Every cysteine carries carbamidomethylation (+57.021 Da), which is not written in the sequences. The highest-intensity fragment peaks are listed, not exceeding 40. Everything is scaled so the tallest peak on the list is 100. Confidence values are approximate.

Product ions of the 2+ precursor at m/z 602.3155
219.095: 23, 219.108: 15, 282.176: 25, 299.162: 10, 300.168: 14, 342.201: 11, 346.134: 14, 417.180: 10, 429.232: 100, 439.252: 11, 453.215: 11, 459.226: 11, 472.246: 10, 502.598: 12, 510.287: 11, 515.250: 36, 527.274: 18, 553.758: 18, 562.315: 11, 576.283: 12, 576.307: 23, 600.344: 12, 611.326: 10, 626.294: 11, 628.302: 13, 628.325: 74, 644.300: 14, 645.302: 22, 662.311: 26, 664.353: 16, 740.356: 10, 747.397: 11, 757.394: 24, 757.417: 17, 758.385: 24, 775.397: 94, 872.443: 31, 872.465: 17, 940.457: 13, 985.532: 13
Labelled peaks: 219.095: y2 +AE, 429.232: y4 +PL, 576.307: y5 +F, 342.201: b3 +IDI, 527.274: b5 +GQ, 628.325: b6 +T, 775.397: b7 +F, 872.443: b8 +P, 985.532: b9 +L, 757.394: b7-H2O, 747.397: a7
First choice: IDIGQTFPLAE
How sure: 99%
Calculated mass: 1202.6183 Da
Precursor mass error: -1.5 ppm
Share of listed intensity explained: 49%
Bond coverage: 6 of 10
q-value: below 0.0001
Precursor neutral mass: 1202.616 Da
Order not shown by the fragments: I1-I3, G4-Q5, A10-E11

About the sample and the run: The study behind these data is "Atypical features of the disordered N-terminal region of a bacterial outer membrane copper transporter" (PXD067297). Source organism: Caulobacter vibrioides NA1000. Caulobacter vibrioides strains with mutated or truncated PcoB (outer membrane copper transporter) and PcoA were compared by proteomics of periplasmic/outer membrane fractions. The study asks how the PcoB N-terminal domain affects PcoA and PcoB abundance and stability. Experimental condition: strain: NA1000; medium: PYE. Protease: trypsin. These spectra were measured on timsTOF Pro.